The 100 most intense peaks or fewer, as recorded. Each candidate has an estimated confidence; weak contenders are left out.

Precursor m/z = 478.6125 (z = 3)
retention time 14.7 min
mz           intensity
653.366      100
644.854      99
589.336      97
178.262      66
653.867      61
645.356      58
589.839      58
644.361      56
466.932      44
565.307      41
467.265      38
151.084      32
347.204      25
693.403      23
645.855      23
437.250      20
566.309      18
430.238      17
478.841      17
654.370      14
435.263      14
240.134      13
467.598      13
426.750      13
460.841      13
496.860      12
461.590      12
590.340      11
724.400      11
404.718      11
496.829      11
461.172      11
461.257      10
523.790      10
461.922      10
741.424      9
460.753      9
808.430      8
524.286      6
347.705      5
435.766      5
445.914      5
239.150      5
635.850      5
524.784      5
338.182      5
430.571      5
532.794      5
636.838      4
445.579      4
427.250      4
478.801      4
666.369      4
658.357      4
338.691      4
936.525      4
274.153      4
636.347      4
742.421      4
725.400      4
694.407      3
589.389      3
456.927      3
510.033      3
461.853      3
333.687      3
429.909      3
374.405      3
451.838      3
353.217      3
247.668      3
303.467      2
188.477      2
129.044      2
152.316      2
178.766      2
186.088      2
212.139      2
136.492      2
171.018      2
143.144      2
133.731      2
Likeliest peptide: KQLQKDKQVYR
Posterior probability: 99%
Modifications: none | Elemental formula: C63H108N20O18 | Calculated monoisotopic mass: 1432.8150 Da | Mass error: +0.4 ppm | Intensity explained: 68% | Bonds covered: 9 of 10 | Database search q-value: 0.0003 | Species: Homo sapiens | Order not fixed by the main ion series: Y10-R11
Matched peaks: 239.150 = b2-H2O, 240.134 = b2-NH3, 338.182 = y2, 338.691 = y5-NH3++, 347.204 = y5++, 347.705 = y5++ 13C, 353.217 = b3-NH3, 404.718 = y6++, 426.750 = b7-NH3++, 427.250 = b7-NH3++ 13C, 435.263 = b7++, 435.766 = b7++ 13C, 437.250 = y3, 523.790 = y8-H2O++, 524.286 = y8-NH3++, 524.784 = y8-NH3++ 13C, 532.794 = y8++, 565.307 = y4, 566.309 = y4 13C, 589.336 = y9++, 589.839 = y9++ 13C, 590.340 = y9++ 13C2, 644.361 = y10-H2O++, 644.854 = y10-NH3++, 645.356 = y10-NH3++ 13C, 645.855 = y10-NH3++ 13C2, 653.366 = y10++, 653.867 = y10++ 13C, 654.370 = y10++ 13C2, 693.403 = y5, 694.407 = y5 13C, 724.400 = b6-NH3, 725.400 = b6-NH3 13C, 741.424 = b6, 742.421 = b6 13C, 808.430 = y6, 936.525 = y7

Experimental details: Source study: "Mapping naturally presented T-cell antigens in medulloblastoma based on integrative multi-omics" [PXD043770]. Taxon: Homo sapiens. Experimental condition: material: brain tumor tissue; clinical group: medulloblastoma; extract: HLA class I immunoprecipitation (W6/32). These peptides were analyzed without prior protease digestion. The spectra come from Orbitrap Fusion Lumos, and fragmentation was by CID.